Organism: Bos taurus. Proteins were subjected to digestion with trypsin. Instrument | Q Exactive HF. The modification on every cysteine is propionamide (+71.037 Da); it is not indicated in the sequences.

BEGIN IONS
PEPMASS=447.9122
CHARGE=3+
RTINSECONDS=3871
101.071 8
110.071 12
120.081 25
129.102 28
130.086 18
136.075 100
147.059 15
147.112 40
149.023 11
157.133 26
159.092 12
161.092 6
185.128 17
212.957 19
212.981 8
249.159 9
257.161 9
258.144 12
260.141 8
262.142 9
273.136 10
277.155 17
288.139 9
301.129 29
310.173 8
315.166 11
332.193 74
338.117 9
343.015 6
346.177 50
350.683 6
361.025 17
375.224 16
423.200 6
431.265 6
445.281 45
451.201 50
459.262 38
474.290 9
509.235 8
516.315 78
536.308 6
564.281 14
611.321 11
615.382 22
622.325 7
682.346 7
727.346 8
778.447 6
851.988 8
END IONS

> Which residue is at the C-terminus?
It is lysine (K).

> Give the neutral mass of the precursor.
With 1.00728 as the proton mass, (m/z − 1.00728) × 3 = 1340.715 Da.

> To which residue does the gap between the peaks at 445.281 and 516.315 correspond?
gap=71.034; residue=alanine (A); residue mass=71.037

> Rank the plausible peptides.
* LYCIYVAIGQK, confident, 99%

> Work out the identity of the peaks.
- y(1), 147.112
- y(3), 332.193
- y(4), 445.281
- y(5), 516.315
- y(6), 615.382
- y(7), 778.447
- b(2), 277.155
- b(3), 451.201
- b(4), 564.281
- b(5), 727.346
- y(1)-H2O, 129.102
- y(1)-NH3, 130.086
- y(2)-H2O, 257.161
- y(2)-NH3, 258.144
- y(3)-NH3, 315.166
- a(2), 249.159
- internal AI-CO, 157.133
- internal AI, 185.128
- internal CI-CO, 260.141
- internal CI, 288.139
- internal YC, 338.117
- immonium Q, 101.071
- immonium Y, 136.075

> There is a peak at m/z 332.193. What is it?
The ion observed at m/z 332.193 is y(3). It represents the last 3 residues (GQK), charge 1+.

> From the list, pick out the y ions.
y1, y3, y4, y5, y6 and y7.